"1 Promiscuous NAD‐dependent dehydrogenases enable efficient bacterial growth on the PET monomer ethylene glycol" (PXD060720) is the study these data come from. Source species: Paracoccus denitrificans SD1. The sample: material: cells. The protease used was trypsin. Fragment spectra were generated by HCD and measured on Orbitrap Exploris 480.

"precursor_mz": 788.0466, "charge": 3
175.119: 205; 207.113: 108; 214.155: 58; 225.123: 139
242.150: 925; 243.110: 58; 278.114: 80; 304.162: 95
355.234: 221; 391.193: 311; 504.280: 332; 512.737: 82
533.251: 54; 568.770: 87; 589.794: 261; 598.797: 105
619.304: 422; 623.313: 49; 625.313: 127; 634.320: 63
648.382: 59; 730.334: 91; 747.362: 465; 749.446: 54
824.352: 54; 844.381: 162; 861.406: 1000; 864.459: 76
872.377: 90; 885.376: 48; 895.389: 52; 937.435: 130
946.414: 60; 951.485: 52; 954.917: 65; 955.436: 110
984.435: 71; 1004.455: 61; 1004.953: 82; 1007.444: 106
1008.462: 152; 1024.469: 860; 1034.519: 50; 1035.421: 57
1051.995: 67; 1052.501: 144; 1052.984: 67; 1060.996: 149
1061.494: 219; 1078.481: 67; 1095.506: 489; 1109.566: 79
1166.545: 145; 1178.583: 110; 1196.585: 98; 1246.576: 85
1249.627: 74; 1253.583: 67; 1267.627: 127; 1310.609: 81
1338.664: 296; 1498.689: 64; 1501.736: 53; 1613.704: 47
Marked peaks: 175.119 (y1 +R), 304.162 (y2 +E), 391.193 (y3 +S), 504.280 (y4 +L), 619.304 (y5 +D), 747.362 (y6 +Q), 861.406 (y7 +N), 1024.469 (y8 +Y), 512.737 (y8²⁺), 1095.506 (y9 +A), 1166.545 (y10 +A), 1253.583 (y11 +S), 1310.609 (y12 +G), 1498.689 (y14 +ST), 1613.704 (y15 +D), 954.917 (y18²⁺ +GHT), 1004.455 (y19²⁺ +V), 1060.996 (y20²⁺ +I), 242.150 (b2 +IQ), 355.234 (b3 +I), 648.382 (b6 +VGH), 864.459 (b8 +TD), 951.485 (b9 +S), 1109.566 (b11 +TG), 1196.585 (b12 +S), 598.797 (b12²⁺), 1267.627 (b13 +A), 634.320 (b13²⁺), 1338.664 (b14 +A), 1501.736 (b15 +Y), 730.334 (y6-NH3), 844.381 (y7-NH3), 1007.444 (y8-NH3), 1078.481 (y9-NH3), 946.414 (y18-NH3²⁺), 1051.995 (y20-H2O²⁺), 225.123 (b2-NH3), 1034.519 (b10-H2O), 1178.583 (b12-H2O), 589.794 (b12-H2O²⁺), 1249.627 (b13-H2O), 625.313 (b13-H2O²⁺), 214.155 (a2), 243.110 (int(NQ)), 278.114 (int(YN)), 1004.953 (y19²⁺ iso1), 1052.501 (y20-H2O²⁺ iso1), 1061.494 (y20²⁺ iso1)
Candidate: IQIVGHTDSTGSAAYNQDLSER
ID confidence: 0.99
Modified residues: none | Molecular formula: C98H156N30O38 | Calculated mass: 2361.1197 Da | Bond coverage: 19 of 21 | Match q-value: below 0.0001 | From protein: OmpA/MotB domain protein (Pden_2875, A1B615) | Species: Paracoccus denitrificans